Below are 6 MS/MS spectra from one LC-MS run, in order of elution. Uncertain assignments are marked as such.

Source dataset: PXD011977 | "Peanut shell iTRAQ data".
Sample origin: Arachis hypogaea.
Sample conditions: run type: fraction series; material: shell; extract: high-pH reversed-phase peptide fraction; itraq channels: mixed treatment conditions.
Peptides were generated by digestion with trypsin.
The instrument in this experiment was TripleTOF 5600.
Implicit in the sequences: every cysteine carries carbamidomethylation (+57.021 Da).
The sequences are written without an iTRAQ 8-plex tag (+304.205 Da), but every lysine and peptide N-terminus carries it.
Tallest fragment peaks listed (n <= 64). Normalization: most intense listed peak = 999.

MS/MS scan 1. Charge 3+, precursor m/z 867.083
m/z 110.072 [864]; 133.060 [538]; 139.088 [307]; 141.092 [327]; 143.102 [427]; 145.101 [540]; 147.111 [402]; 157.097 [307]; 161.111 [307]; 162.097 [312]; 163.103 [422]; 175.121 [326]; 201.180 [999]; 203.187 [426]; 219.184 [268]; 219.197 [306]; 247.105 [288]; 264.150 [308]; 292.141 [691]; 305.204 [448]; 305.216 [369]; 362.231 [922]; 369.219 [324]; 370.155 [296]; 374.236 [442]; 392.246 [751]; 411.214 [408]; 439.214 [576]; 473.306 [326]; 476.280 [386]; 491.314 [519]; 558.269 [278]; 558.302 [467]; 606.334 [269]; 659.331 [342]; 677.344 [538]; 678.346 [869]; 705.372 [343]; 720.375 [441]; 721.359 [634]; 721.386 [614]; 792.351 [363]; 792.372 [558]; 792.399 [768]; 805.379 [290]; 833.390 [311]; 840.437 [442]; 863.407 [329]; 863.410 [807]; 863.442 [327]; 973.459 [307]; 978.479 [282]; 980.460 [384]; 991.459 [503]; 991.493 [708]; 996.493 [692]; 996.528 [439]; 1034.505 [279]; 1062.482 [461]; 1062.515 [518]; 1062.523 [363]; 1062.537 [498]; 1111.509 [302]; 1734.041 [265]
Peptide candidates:
- GNSNN[Deamidated]AQAPSIEDPGHFPTLGGN, 0.85
- GNSN[Deamidated]NAQAPSIEDPGHFPTLGGN, 0.10
Theoretical neutral mass: 2598.2253 Da; Intensity explained: 31%; Precursor neutral mass: 2598.227 Da
Peak labels (best match):
mz,ion
362.231,b1
110.072,Imm-H
863.410,b6
996.493,y10
292.141,int PGH
792.372,b5
677.344,b4
133.060,y1
1062.515,b8
991.459,b7
1062.482,y21++
476.280,b2
659.331,b4-H2O
973.459,b7-H2O
1111.509,y11
247.105,y3
978.479,y10-H2O

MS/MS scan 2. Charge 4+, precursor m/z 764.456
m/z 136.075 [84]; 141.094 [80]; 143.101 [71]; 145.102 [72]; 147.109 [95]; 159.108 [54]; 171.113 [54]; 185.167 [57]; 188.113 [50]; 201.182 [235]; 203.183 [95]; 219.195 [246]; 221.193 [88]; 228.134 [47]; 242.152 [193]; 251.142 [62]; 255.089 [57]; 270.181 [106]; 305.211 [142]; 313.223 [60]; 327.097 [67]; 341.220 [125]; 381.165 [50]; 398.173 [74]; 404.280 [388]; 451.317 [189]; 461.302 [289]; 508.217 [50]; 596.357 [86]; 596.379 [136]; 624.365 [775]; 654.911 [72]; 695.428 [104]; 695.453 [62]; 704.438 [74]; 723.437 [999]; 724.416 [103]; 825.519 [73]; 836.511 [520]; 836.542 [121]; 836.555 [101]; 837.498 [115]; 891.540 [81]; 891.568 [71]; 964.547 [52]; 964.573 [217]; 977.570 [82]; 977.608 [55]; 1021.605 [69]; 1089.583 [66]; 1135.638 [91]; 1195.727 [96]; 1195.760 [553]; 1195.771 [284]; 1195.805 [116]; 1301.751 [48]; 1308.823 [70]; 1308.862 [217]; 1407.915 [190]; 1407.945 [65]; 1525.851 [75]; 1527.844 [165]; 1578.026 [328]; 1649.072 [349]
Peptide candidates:
- VGYVIQGNN[Deamidated]GVAGIVLPNTKK, 0.75
- VGYVIQGNNGVAGIVLPNTKK picked at isotope +1, 0.10
Source protein: Cupin type-1 domain-containing protein (Ahy_A03g010686, A0A445DN63); Precursor neutral mass: 3053.795 Da
Peak labels (best match):
mz,ion
723.437,b4
624.365,b3
1195.760,y5
836.511,b5
404.280,b1
1649.072,y10
1578.026,y9
461.302,b2
964.573,b6
1308.862,y6
242.152,int IQ
1407.915,y7
451.317,y1
305.211,cleaved tag
596.379,a3
341.220,int VIQ
270.181,int GIV
1135.638,b8
136.075,Imm-Y
1021.605,b7
695.453,y7-H2O++
171.113,int VA
228.134,int GVA

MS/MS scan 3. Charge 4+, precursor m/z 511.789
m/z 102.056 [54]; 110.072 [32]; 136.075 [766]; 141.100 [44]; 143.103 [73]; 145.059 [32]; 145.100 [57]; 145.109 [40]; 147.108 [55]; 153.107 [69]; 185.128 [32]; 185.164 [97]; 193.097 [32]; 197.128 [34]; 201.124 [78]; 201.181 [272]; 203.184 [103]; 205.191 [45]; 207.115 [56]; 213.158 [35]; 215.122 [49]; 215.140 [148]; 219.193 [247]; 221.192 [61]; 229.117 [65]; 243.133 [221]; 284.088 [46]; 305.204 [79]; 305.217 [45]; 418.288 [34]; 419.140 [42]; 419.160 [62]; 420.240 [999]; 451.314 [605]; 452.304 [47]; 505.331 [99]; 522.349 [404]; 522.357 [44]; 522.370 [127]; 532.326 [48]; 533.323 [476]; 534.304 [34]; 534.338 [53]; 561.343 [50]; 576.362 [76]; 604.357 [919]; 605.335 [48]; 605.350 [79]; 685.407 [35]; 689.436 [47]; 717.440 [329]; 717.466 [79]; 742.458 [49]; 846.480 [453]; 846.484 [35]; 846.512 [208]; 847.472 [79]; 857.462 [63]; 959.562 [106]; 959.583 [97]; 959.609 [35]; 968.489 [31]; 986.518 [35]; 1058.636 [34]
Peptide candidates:
- DLALELVEN[Deamidated]GYAK, 0.98
Theoretical neutral mass: 2043.1349 Da; Intensity explained: 60%; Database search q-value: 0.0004; Precursor neutral mass: 2043.127 Da
Peak labels:
mz,ion
420.240,b1
604.357,b3
136.075,Imm-Y
451.314,y1
533.323,b2
717.440,b4
243.133,int LE
215.140,int LE-CO
959.562,b6
505.331,a2
185.164,int LV-CO
201.124,int VE-CO
576.362,a3
229.117,int VE
857.462,y5
102.056,Imm-E
522.357,y2
685.407,y3
213.158,int LV
986.518,y6
846.484,b5
1058.636,b7
185.128,int LA
968.489,y6-H2O

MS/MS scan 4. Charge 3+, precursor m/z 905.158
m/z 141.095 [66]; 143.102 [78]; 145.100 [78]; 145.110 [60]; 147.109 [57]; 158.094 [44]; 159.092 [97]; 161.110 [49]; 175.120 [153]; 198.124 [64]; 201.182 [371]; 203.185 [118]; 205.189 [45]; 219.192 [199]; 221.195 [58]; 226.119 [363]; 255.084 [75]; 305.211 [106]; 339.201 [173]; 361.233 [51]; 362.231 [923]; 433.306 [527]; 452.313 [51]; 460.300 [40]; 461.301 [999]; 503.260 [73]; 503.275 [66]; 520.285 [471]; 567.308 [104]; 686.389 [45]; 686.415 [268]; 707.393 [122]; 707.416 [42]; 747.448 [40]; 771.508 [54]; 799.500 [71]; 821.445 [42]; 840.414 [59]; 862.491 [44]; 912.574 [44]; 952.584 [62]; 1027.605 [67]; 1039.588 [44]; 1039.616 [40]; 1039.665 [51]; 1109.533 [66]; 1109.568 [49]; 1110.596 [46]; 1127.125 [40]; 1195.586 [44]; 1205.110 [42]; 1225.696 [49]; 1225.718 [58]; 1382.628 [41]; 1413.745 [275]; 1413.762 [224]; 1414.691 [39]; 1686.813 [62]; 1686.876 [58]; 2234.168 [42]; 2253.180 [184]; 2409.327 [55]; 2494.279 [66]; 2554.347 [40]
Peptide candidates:
- GVPQLLDASN[Deamidated]GMWSKPTFR, 0.98
Theoretical neutral mass: 2712.4519 Da; Intensity explained: 65%; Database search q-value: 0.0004; Precursor neutral mass: 2712.452 Da
Peak labels:
mz,ion
461.301,b2
362.231,b1
433.306,a2
520.285,y4
226.119,int PQ
686.415,b4
1413.762,y9
2253.180,y17
339.201,int PQL
175.120,y1
707.393,y9++
305.211,cleaved tag
567.308,int PQLLD
159.092,Imm-W
503.260,y4-NH3
799.500,b5
1027.605,b7
198.124,int PQ-CO
952.584,y5
1686.876,y12
1225.696,y7
158.094,y1-NH3
912.574,b6
1039.616,y6

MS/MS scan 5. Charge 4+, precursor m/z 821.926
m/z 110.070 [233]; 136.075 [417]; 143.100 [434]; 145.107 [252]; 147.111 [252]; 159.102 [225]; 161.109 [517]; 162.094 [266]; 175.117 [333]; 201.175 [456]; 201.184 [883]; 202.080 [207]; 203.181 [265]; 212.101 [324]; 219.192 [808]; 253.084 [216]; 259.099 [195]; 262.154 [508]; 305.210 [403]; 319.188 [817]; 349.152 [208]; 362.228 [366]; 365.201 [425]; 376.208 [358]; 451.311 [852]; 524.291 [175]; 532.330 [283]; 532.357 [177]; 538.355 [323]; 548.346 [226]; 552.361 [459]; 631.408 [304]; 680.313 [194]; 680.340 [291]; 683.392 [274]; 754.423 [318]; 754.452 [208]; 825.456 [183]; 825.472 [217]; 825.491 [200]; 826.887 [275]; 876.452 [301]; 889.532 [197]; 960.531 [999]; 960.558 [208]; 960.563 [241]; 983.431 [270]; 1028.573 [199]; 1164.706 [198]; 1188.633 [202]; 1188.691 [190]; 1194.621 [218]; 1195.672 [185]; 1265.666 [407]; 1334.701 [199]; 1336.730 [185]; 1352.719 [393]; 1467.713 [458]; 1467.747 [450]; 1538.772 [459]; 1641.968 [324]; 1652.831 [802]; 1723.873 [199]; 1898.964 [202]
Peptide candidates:
- SRPTVN[Deamidated]SFASN[Deamidated]ANVFNSNFVAAMTK, 0.70
- SRPTVN[Deamidated]SFASNAN[Deamidated]VFNSNFVAAMTK, 0.20
Precursor neutral mass: 3283.675 Da
Peak labels (best match):
mz,ion
960.531,b6
451.311,y1
1652.831,b13
1538.772,b12
552.361,y2
1467.747,b11
1265.666,b9
305.210,cleaved tag
1352.719,b10
876.452,b14++
548.346,b2
1194.621,b8
825.472,y5
349.152,int FNS
754.452,y4
1898.964,b15
1334.701,b10-H2O
524.291,b7++

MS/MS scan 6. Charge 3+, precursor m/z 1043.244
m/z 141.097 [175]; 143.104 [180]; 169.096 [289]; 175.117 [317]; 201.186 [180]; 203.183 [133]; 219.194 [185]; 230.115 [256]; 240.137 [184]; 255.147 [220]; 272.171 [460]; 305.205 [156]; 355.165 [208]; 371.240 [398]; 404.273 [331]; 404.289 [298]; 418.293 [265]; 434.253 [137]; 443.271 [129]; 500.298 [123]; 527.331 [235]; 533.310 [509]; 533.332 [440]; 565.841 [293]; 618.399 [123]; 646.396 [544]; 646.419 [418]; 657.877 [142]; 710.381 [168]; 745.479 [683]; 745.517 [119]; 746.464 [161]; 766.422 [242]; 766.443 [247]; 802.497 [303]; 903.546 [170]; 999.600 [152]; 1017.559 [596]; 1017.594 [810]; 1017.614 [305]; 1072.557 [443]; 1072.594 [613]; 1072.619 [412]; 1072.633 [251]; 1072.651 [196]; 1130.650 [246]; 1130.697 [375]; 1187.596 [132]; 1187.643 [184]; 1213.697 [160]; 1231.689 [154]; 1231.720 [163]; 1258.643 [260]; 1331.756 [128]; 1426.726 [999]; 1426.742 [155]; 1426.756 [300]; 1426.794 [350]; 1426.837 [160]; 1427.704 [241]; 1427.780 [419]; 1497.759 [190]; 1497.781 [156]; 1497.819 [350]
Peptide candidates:
- VEIVGTNITTQAVAPAAN[Deamidated]GGFGNLGVVPR, 0.95
Theoretical neutral mass: 3126.6980 Da; Intensity explained: 37%; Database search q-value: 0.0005; Source protein: RRM domain-containing protein (Ahy_B08g094174, A0A444Y816); Precursor neutral mass: 3126.710 Da
Peak labels:
mz,ion
1017.594,b7
745.479,b4
1072.594,y11
272.171,y2
533.332,b2
646.419,b3
371.240,y3
404.273,b1
175.117,y1
802.497,b5
1258.643,y13
1130.650,b8
527.331,y5
255.147,y2-NH3
240.137,int APA
903.546,b6
1231.720,b9
1213.697,b9-H2O
1497.781,y16
1426.742,y15
1187.596,y12